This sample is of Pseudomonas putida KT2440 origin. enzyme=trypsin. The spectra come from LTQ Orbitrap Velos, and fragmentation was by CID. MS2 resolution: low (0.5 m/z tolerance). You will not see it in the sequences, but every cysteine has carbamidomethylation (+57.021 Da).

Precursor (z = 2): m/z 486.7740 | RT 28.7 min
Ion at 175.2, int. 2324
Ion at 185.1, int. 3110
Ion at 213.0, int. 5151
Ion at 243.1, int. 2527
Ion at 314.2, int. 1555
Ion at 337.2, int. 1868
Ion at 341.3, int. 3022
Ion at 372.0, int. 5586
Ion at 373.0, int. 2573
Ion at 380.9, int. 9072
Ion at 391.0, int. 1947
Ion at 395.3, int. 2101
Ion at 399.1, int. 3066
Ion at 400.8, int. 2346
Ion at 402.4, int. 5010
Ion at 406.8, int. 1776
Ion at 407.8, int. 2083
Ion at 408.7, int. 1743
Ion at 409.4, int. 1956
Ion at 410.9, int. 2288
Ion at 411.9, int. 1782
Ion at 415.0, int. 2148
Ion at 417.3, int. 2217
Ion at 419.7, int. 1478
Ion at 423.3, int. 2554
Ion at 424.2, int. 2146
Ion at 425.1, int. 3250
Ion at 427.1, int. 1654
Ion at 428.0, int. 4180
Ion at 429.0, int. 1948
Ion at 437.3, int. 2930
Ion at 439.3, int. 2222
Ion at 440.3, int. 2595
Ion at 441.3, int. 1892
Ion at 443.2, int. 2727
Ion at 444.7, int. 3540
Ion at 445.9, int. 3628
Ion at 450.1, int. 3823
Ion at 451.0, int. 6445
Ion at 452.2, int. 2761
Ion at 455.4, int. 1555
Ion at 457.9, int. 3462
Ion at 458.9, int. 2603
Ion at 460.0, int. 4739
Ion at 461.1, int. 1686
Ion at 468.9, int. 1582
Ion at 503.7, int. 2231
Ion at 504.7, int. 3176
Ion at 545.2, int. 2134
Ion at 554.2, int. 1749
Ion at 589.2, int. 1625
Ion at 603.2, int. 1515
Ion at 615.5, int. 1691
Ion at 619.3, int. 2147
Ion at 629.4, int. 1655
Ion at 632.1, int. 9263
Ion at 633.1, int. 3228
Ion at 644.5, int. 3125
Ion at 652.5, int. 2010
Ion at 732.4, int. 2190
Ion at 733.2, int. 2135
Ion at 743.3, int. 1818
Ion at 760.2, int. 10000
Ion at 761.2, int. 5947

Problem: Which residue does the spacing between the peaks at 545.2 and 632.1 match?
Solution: Peak-to-peak difference 86.9; matches serine (S), residue mass 87.0.

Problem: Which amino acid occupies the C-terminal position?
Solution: The residue is arginine (R).

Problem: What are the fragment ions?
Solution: 185.1 -> a2+; 213.0 -> b2+; 428.0 -> b4+; 437.3 -> y7++; 545.2 -> y4+; 632.1 -> y5+; 633.1 -> y5+ isotope; 760.2 -> y6+; 761.2 -> y6+ isotope

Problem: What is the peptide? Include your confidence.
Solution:
1. VLQSQIER (0.99)

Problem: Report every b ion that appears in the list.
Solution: b2 and b4.

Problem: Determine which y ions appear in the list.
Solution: y4, y5, y6 and y7.

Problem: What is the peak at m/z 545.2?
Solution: The signal at m/z 545.2 corresponds to y4+, namely the last 4 residues (QIER), charge 1+.

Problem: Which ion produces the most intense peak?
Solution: Peak m/z 760.2 -> y6+: the last 6 residues (QSQIER), charge 1+.